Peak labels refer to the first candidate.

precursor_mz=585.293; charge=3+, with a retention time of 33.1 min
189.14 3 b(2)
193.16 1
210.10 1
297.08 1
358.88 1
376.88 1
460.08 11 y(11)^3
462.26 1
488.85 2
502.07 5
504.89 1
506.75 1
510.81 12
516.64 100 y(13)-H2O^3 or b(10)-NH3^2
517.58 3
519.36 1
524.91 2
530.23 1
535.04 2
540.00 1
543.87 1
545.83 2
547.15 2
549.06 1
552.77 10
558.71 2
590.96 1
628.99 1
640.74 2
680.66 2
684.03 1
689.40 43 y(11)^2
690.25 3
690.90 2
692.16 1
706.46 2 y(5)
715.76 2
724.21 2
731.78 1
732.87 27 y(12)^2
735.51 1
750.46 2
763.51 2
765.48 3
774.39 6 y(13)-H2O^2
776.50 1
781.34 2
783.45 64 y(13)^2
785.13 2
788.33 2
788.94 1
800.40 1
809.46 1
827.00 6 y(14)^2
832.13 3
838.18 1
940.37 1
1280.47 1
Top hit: TSTSPIVKSFNRNEC(pam)
Estimated probability: 90%
Modified residues: propionamide on C15 | Chemical formula: C73H120N22O26S | Bonds covered: 5 of 14 | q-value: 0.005 | Precursor neutral mass: 1752.857 Da

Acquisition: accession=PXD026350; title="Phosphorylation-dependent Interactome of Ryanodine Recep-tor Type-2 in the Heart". The material is from Mus musculus. The protease here was trypsin. Acquisition details: instrument LTQ Orbitrap Discovery, fragmentation CID. Fragments were measured at unit resolution, so match them within 0.5 m/z.